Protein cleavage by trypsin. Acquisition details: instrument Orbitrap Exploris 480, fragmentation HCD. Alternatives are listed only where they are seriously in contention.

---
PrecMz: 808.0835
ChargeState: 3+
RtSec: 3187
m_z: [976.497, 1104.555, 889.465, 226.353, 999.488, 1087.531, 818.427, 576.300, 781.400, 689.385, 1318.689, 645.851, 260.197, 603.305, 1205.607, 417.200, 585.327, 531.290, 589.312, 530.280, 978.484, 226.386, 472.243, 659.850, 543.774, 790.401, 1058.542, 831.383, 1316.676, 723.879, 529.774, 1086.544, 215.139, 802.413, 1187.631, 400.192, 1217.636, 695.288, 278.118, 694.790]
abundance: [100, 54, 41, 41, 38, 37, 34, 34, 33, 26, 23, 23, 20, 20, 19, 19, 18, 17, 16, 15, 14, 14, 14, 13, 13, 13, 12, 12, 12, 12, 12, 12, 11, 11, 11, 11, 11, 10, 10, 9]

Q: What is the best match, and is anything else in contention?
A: KVEDLKTEDFIQSAEISNDLK, 0.99

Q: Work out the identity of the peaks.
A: 976.497 y9, 1104.555 y10, 889.465 y8, 1087.531 y10-NH3, 818.427 y7, 576.300 y5, 689.385 y6, 1318.689 b11, 260.197 y2, 603.305 b10++, 1205.607 b10, 585.327 b5, 530.280 b9++ 13C, 472.243 b4, 659.850 b11++, 543.774 y10-H2O++, 1058.542 b9, 723.879 b12++, 529.774 b9++, 1086.544 y10-H2O, 802.413 prec-NH3+++, 1217.636 y11

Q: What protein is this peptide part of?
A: Ataxin-1 (ATXN1, P54253), residues 589 to 609.

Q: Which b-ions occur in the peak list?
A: b4, b5, b9, b10, b11 and b12.